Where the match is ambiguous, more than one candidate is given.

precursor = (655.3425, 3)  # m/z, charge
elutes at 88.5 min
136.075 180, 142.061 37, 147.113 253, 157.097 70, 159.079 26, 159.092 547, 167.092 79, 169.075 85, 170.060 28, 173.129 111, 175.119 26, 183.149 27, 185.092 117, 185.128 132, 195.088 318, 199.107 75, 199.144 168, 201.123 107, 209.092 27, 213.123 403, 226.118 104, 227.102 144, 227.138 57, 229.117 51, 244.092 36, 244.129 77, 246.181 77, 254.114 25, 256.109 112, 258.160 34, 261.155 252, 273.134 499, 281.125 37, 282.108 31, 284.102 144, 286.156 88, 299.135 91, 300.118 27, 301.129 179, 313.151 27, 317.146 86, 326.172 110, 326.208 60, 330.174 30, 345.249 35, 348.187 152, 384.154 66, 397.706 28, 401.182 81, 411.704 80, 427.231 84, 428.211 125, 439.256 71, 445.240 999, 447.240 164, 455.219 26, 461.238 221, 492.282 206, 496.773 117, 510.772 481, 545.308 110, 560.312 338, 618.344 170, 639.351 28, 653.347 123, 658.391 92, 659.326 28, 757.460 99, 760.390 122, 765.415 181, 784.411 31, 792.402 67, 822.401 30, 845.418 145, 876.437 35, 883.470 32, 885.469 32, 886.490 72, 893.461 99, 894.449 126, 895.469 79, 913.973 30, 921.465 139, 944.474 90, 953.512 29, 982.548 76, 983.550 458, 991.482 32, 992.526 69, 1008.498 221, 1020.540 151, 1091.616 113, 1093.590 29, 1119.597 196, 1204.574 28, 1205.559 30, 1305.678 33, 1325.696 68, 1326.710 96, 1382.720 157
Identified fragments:
147.113	y1 +K
261.155	y2 +N
348.187	y3 +S
445.240	y4 +P
845.418	y7 +WVD
944.474	y8 +V
885.469	y15++
913.973	y16++ +G
195.088	b2 +HG
659.326	b6
330.174	b6++
822.401	b7 +Y
411.704	b7++
921.465	b8 +V
461.238	b8++
1020.540	b9 +V
510.772	b9++
1119.597	b10 +V
560.312	b10++
1305.678	b11 +W
653.347	b11++
760.390	b13++ +VD
244.129	y2-NH3
427.231	y4-H2O
428.211	y4-NH3
273.134	b5-NH3++
167.092	a2
1091.616	a10
157.097	int PS-CO
185.092	int PS
199.144	int VV
258.160	int VW-CO
281.125	int PSN-H2O
282.108	int DPS-H2O
286.156	int VW
299.135	int PSN
300.118	int DPS
401.182	int WVD
136.075	imm. Y
159.092	imm. W
Sequences that fit:
  HGPNRPYVVVWVDPSNK [99%]
Modifications: none
Calculated monoisotopic mass: 1963.0064 Da
Explained intensity: 55%
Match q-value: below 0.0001
Observed mass: 1963.006 Da
Residues whose order the peaks leave open: P3-P6, V12-D13

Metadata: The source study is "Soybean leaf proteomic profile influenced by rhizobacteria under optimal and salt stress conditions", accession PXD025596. Source organism: Glycine max. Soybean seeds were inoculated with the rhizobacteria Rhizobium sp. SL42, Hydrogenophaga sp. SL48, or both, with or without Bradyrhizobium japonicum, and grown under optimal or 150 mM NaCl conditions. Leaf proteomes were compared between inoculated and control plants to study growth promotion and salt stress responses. Experimental condition: material: leaf; setting: growth chamber, vermiculite; time: 28 days after planting. The enzyme used for digestion was trypsin. Data were collected on Q Exactive HF.